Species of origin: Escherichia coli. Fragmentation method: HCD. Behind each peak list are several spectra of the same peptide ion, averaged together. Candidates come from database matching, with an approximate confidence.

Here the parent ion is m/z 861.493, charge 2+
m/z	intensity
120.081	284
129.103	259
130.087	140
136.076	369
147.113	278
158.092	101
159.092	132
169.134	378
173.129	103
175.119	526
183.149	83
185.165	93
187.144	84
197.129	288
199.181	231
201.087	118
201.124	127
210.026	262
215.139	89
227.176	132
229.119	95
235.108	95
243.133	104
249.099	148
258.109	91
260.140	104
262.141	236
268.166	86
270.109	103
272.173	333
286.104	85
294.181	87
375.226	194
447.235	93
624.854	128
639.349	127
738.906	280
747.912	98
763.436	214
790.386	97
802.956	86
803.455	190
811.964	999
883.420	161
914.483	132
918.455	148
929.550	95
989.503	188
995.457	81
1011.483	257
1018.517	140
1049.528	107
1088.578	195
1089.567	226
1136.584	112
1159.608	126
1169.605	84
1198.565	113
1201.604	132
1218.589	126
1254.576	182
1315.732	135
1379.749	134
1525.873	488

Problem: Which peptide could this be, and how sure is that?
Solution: VPPIGITDRGELVLDK - firm

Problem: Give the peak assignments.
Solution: 147.113 is y1, 262.141 is y2, 375.226 is y3, 929.550 is y8, 1315.732 is y12, 1525.873 is y14, 763.436 is y14++, 811.964 is y15++, 197.129 is b2, 294.181 is b3, 624.854 is b12++, 129.103 is y1-H2O, 130.087 is y1-NH3, 802.956 is y15-H2O++, 803.455 is y15-NH3++, 169.134 is a2, 268.166 is internal-PIG